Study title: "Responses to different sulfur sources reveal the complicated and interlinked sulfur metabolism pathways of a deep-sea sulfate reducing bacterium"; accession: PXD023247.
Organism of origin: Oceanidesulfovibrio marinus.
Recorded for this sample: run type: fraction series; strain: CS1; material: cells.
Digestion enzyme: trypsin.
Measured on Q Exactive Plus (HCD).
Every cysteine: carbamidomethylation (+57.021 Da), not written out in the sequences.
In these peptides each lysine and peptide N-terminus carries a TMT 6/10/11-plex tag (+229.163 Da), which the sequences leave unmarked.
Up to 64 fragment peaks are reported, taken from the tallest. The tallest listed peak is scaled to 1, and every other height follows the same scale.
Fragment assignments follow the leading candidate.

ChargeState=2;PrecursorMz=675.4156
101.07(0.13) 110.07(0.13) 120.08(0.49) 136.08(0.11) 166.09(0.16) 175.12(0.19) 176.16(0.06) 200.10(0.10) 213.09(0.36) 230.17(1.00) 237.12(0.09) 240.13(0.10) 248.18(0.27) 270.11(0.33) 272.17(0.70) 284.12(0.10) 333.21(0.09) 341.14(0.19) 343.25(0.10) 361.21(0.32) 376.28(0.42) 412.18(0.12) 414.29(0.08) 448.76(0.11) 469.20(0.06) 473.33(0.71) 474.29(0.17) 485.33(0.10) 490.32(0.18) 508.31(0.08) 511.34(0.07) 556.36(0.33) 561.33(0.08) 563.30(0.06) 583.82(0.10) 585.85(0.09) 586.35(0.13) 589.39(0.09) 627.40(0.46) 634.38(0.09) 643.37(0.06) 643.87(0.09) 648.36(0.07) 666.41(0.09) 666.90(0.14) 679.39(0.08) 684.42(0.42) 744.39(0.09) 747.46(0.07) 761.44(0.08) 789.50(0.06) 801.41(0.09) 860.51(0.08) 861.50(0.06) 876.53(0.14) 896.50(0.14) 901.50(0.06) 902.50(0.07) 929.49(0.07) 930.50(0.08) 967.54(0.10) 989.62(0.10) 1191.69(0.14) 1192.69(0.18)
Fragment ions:
- 376.28: y(1) +K
- 490.32: y(2) +N
- 589.39: y(3) +V
- 789.50: y(5) +SL
- 876.53: y(6) +S
- 989.62: y(7) +I
- 361.21: b(1) +M
- 474.29: b(2) +I
- 561.33: b(3) +S
- 648.36: b(4) +S
- 761.44: b(5) +L
- 860.51: b(6) +V
- 333.21: a(1)
- 666.41: precursor-H2O^2+
- 666.90: precursor-NH3^2+
- 230.17: cleaved tag
Assignment: MISSLVNK
Estimated confidence: 99%
Mods: only the fixed ones
Theoretical neutral mass: 1348.8154 Da
Precursor error: +0.9 ppm
Backbone bonds with an ion: 7 of 7
Protein match: Protein translocase subunit SecA (secA, A0A6P1ZP92)
Taxon: Oceanidesulfovibrio marinus
Precursor neutral mass: 1348.817 Da